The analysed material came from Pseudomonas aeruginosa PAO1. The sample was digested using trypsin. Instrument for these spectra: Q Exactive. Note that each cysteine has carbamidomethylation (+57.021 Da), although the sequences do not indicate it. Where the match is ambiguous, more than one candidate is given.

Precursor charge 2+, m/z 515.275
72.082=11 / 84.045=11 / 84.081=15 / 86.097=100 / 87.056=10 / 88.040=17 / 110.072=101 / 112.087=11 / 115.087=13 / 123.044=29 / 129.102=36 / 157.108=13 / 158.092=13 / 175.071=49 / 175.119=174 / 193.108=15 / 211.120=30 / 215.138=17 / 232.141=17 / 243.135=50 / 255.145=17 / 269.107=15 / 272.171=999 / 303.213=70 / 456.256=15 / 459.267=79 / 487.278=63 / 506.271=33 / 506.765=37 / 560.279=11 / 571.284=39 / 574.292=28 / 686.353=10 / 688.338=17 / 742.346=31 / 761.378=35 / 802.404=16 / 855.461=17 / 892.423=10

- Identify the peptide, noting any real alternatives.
    ARLDDGNIR - 0.99

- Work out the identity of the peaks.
  imm(L/I) 86.097
imm(N) 87.056
imm(D) 88.040
imm(R-17) 112.087
y1-18 157.108
y1-17 158.092
y1 175.119
b2-17 211.120
b4 456.256
y4 459.267
parent-18^2+ 506.271
parent-17^2+ 506.765
b5 571.284
y5 574.292
b7 742.346
y7 802.404

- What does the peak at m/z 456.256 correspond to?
  Ion b4 is the peak at m/z 456.256: the first 4 residues (ARLD), charge 1+.